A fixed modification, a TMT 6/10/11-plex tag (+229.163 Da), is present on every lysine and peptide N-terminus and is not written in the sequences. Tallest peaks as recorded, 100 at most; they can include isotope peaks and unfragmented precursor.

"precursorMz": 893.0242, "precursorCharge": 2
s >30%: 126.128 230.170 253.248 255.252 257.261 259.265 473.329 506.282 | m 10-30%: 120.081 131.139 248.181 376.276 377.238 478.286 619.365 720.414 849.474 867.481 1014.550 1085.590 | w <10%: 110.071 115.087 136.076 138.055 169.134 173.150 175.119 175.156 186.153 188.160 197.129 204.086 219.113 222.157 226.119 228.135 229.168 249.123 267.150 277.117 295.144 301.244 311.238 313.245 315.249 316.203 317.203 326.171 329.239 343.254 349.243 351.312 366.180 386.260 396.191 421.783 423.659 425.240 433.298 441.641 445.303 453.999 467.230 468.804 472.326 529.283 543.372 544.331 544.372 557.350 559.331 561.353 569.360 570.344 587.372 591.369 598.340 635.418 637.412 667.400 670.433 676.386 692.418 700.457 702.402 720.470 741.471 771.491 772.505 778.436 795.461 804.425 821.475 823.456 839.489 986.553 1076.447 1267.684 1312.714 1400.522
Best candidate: FELTFFALNPK (99%)
Modified residues: only the fixed ones
Elemental formula: C82[13C]8H135N15[15N]2O20
Calculated monoisotopic mass: 1784.0278 Da
Error: +3.4 ppm
Bond coverage: 10 of 10
Measured neutral mass: 1784.034 Da
Peak labels: [(376.276, "y1"), (473.329, "y2"), (587.372, "y3"), (700.457, "y4"), (771.491, "y5"), (377.238, "b1"), (506.282, "b2"), (619.365, "b3"), (720.414, "b4"), (867.481, "b5"), (1014.550, "b6"), (1085.590, "b7"), (1312.714, "b9"), (569.360, "y3-H2O"), (570.344, "y3-NH3"), (702.402, "b4-H2O"), (849.474, "b5-H2O"), (349.243, "a1"), (478.286, "a2"), (591.369, "a3"), (692.418, "a4"), (839.489, "a5"), (986.553, "a6"), (366.180, "int(FFA)"), (396.191, "int(TFF)"), (467.230, "int(TFFA)"), (120.081, "Imm-F"), (230.170, "cleaved tag"), (126.128, "tag reporter"), (131.139, "tag reporter")]

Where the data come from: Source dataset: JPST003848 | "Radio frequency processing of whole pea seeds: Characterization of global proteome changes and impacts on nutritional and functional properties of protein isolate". Species of origin: Lathyrus oleraceus subsp. oleraceus. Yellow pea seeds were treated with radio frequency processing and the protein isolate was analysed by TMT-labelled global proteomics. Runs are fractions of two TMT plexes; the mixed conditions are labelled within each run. The proteins underwent trypsin digestion. Recorded on Q Exactive.